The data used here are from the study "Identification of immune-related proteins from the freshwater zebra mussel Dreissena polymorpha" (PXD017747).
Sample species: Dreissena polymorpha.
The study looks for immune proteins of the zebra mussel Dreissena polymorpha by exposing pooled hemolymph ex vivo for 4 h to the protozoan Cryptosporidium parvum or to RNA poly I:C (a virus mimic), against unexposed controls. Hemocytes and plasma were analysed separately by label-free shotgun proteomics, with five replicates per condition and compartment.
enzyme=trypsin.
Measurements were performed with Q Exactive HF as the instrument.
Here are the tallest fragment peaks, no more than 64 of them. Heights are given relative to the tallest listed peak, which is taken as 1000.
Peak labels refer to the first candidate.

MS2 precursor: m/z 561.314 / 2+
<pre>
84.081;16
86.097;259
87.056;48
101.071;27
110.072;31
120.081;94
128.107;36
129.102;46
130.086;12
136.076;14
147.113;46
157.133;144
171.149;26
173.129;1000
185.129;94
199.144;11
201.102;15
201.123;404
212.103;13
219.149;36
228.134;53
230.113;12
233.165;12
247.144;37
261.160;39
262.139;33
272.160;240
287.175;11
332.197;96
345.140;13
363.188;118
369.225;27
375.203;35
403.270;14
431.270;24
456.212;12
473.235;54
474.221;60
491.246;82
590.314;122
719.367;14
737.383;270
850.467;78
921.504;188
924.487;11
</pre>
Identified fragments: 147.113 = y1; 262.139 = y2; 363.188 = y3; 491.246 = y4; 590.314 = y5; 737.383 = y6; 850.467 = y7; 921.504 = y8; 201.123 = b2; 272.160 = b3; 129.102 = y1-H2O; 130.086 = y1-NH3; 473.235 = y4-H2O; 474.221 = y4-NH3; 719.367 = y6-H2O; 173.129 = a2; 157.133 = int(IA-CO); 185.129 = int(IA); 212.103 = int(QT-H2O); 219.149 = int(FV-CO); 228.134 = int(VQ); 230.113 = int(QT); 233.165 = int(IF-CO); 247.144 = int(FV); 261.160 = int(IF); 332.197 = int(AIF); 345.140 = int(QTD); 375.203 = int(FVQ); 84.081 = imm(K-NH3); 86.097 = imm(L/I); 101.071 = imm(Q); 120.081 = imm(F)
Peptide call: SIAIFVQTDK
Assignment confidence: probable
Alternatives: SLAIFVQTDK (outside chance)
These differ only by I and L, which have the same mass.
PTMs: none | Elemental formula: C51H84N12O16 | Calculated mass: 1120.6128 Da | Matched intensity: 93% | Observed mass: 1120.613 Da | Stretches of unproven order: S1-I2